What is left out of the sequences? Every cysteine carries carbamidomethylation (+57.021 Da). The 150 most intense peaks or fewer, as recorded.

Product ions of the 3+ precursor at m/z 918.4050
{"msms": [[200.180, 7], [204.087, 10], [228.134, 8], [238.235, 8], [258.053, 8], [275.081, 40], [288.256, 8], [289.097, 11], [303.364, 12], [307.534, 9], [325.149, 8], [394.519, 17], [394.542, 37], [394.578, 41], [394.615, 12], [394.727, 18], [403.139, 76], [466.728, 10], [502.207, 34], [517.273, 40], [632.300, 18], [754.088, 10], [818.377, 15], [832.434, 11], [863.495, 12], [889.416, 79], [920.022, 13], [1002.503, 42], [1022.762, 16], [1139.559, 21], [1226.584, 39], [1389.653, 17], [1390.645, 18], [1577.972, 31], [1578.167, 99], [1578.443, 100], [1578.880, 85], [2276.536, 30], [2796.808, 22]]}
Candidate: NCQVIACSTDSQYSHLAWDNLDR
Reliability: very high, 99%
Error: -1.4 ppm; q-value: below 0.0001; Neutral mass: 2752.193 Da; Stretches of unproven order: N1-C2, I5-Q12, N20-R23
Interpreted peaks: 889.416 [y7]; 403.139 [b3]; 1002.503 [y8]; 517.273 [y4]; 275.081 [b2]; 1226.584 [y10]; 502.207 [b4]; 1139.559 [y9]; 1390.645 [y11 13C]; 632.300 [y5]; 1389.653 [y11]; 818.377 [y6]; 258.053 [b2-17]

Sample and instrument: The biological material was derived from Schistosoma mansoni. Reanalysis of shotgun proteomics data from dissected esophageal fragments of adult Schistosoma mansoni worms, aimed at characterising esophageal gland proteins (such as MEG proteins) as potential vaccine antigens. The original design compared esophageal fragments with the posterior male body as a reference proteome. Experimental condition: material: esophageal fragment of adult worm; time: adult, 45 days after mouse infection. The peptides come from proteins digested with trypsin. Instrument | Q Exactive HF.